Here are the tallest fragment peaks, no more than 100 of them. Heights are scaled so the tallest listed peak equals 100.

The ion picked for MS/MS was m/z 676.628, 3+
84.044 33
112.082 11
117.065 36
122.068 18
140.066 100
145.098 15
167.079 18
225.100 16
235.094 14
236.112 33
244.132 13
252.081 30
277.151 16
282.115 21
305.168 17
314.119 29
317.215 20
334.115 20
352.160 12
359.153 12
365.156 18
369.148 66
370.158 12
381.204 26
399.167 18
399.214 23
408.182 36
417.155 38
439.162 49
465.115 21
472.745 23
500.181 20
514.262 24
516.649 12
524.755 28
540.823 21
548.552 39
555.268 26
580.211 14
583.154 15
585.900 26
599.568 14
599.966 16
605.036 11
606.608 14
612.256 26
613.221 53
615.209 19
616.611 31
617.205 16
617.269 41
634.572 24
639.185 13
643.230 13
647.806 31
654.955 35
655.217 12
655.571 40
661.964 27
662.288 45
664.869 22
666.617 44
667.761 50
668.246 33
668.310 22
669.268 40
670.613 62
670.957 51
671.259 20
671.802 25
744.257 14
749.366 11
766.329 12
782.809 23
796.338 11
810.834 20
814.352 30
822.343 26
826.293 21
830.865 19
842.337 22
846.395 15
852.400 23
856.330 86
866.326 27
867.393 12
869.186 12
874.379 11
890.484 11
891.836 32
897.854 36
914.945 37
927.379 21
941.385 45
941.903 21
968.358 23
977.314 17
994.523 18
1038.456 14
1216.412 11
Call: unassigned

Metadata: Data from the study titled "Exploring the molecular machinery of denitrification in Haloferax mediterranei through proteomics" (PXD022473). Species of origin: Haloferax mediterranei ATCC 33500. Experimental condition: strain: R-4 (ATCC 33500); material: membrane fraction (detergent micelles); genotype: wild type; treatment: anaerobic with 50 mM nitrate (denitrifying); time: 6 days anaerobic incubation; medium: 20% salt water with 0.5% yeast extract; extract: Triton X-100 solubilised membrane proteins; method: reversed-phase peptide LC, positive ESI QTOF, Auto MS/MS. The protein sample was treated with trypsin for digestion. Dissociation method: CID.